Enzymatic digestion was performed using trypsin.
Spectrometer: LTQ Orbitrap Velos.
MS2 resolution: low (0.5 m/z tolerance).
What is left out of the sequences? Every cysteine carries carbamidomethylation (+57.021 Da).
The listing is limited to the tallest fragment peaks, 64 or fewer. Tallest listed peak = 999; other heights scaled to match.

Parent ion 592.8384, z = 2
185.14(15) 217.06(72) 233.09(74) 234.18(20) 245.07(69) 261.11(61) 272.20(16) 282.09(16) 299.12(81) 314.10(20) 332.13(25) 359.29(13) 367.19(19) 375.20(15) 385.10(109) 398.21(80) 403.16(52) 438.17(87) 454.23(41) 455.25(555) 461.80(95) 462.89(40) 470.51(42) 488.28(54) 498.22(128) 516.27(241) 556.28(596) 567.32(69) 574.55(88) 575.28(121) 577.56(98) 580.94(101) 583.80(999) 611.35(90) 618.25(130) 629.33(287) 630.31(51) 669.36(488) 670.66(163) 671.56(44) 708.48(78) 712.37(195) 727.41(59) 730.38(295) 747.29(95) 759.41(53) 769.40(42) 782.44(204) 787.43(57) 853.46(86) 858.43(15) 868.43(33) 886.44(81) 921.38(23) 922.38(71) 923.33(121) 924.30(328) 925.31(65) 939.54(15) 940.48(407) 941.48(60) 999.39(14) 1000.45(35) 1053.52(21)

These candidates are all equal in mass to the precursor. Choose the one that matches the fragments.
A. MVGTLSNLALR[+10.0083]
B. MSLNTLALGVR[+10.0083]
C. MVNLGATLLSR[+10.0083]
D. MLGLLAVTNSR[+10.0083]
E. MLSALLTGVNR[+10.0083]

E fits best.

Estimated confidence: 99%
Peak assignments: y1 185.14, a2 217.06, b2 245.07, y2-NH3 282.09, y2 299.12, b3-H2O 314.10, b3 332.13, b4-H2O 385.10, y3 398.21, b4 403.16, y4-NH3 438.17, y4 455.25, y9-H2O^2+ 461.80, a5 488.28, b5-H2O 498.22, b5 516.27, y5 556.28, parent-H2O^2+ 583.80, b6-H2O 611.35, b6 629.33, b6 13C 630.31, y6 669.36, b7-H2O 712.37, b7 730.38, a8 759.41, b8-H2O 769.40, y7 782.44, b8 787.43, y8 853.46, b9-H2O 868.43, b9 886.44, y9 940.48, y9 13C 941.48, b10 1000.45, y10 1053.52